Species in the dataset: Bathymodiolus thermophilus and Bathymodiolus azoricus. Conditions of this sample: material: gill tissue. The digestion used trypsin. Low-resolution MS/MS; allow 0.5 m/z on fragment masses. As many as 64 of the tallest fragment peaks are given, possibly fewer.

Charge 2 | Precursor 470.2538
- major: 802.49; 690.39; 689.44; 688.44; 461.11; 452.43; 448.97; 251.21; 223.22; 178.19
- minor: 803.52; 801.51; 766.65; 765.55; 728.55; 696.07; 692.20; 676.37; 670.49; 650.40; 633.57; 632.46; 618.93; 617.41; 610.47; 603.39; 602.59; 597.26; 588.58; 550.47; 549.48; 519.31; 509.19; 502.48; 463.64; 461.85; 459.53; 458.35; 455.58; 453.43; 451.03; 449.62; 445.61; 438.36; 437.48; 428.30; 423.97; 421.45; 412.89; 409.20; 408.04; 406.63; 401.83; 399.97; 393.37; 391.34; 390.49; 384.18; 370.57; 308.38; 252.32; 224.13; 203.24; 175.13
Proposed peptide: HIGLQTDR
How sure: very strong
Chemical formula: C39H66N14O13
Calculated monoisotopic mass: 938.4934 Da
Precursor error: -0.4 ppm
Cleavages seen: 5 of 7
Neutral mass: 938.493 Da
Peak annotations: 175.13 = y(1), 519.31 = y(4), 689.44 = y(6), 802.49 = y(7), 401.83 = y(7)(2+), 251.21 = b(2), 421.45 = b(4), 650.40 = b(6), 765.55 = b(7), 223.22 = a(2), 461.11 = precursor-H2O(2+), 690.39 = y(6) 13C, 766.65 = b(7) 13C, 803.52 = y(7) 13C